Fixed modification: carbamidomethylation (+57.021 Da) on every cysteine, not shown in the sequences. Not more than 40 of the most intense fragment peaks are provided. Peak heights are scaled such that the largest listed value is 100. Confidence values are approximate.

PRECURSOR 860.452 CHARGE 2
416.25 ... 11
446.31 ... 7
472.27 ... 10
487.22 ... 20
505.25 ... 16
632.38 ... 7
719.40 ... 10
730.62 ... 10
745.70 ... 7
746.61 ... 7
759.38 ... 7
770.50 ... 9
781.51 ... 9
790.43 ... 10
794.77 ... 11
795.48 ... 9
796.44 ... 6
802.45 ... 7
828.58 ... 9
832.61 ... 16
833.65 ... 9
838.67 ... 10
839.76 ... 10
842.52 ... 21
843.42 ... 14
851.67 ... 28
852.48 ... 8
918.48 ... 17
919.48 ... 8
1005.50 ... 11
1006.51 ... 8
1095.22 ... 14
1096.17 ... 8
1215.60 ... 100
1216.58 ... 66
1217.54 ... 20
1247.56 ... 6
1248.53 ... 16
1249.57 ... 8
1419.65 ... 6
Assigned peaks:
ion	m/z
y4	446.31
y5 +W	632.38
y6 +S	719.40
y7 +A	790.43
y9 +GA	918.48
y10 +S	1005.50
y12 +PL	1215.60
y14 +GF	1419.65
y16^2 +AA	781.51
b6	505.25
b9 +PLS	802.45
b6-18	487.22
precursor-18^2	851.67
y9 M+1	919.48
y10 M+1	1006.51
y12 M+1	1216.58
Matches: {"ASAAGFPLSGAASWTLGR": "90%"}
Molecular formula: C77H118N22O23
Calculated monoisotopic mass: 1718.8740 Da
Intensity explained: 56%
Bonds covered: 9 of 17
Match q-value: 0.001
Termini: one end was not made by the enzyme
Order not fixed by the main ion series: A1-S2, G5-F6, P7-L8, G10-A11, T15-R18

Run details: Sample conditions: run type: standard; material: synthetic tryptic peptide pool. These are CID spectra acquired on Orbitrap Fusion ETD. Fragment masses are of low resolution, good to about 0.5 m/z. These are synthetic peptides, not a digest.